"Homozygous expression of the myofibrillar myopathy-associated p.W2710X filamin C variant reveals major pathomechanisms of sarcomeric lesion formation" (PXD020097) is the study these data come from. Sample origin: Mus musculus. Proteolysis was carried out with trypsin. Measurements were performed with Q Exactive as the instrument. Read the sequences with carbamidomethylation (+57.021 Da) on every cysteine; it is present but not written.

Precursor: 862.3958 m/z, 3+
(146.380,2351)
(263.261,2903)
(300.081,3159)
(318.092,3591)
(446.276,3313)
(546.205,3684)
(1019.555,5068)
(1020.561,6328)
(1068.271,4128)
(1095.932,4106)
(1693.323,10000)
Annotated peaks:
y3: 446.276
y8: 1019.555
b3: 318.092
b5: 546.205
b3-H2O: 300.081
y8 isotope: 1020.561
Peptide call: DSDVELECEVMGTTPFEVTWLK
Certainty: 60%
Other possibilities: none of these (prob. 40%)
Observed mass: 2584.166 Da